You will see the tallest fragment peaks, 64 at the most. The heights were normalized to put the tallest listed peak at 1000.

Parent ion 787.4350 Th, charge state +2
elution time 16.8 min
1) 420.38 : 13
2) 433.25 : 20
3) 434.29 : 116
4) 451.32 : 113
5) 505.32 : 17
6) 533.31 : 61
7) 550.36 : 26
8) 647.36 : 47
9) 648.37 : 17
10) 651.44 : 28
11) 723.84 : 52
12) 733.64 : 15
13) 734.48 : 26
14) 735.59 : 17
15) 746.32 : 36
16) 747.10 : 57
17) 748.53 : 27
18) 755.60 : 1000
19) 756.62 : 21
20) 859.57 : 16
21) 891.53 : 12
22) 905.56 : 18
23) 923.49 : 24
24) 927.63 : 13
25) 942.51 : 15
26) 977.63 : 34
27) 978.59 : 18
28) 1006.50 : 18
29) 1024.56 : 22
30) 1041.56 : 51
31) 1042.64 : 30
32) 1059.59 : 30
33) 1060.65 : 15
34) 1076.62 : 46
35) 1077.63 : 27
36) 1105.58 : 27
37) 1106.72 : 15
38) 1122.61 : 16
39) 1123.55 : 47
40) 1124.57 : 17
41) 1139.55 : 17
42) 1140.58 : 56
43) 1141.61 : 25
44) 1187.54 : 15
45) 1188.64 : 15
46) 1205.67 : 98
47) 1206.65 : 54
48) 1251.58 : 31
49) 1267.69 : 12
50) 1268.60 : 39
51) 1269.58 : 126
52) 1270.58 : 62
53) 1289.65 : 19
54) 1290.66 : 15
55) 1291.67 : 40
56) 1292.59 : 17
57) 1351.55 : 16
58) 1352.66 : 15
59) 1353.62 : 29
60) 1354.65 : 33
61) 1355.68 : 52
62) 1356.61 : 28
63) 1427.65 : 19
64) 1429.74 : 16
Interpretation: [+304.2054]-EVNEM[+15.9949]TVK[+304.2054] (very high, 99%)
Modifications: an iTRAQ 8-plex tag on the N-terminus, oxidation on M5 and an iTRAQ 8-plex tag on K8; Molecular formula: C53[13C]14H116N16[15N]2O22S; Monoisotopic mass: 1572.8643 Da; Explained intensity: 19%; Cleavages seen: 6 of 7; Neutral mass: 1572.855 Da; Residues whose order the peaks leave open: E4-M5
Explained peaks: 434.29 b1, 451.32 y1, 550.36 y2, 647.36 b3, 648.37 b3 M+1, 651.44 y3, 923.49 b5, 1041.56 y6, 1042.64 y6 M+1, 1105.58 b7-H2O, 1106.72 b7-H2O M+1, 1140.58 y7, 1141.61 y7 M+1

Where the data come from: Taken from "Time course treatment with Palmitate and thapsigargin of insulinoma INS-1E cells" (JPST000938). Species: Rattus rattus. The sample: material: INS-1E insulinoma cells; strain: INS-1E. The protease used was trypsin. Run on LTQ Orbitrap Velos, fragmented with CID. Fragment masses are of low resolution, good to about 0.5 m/z.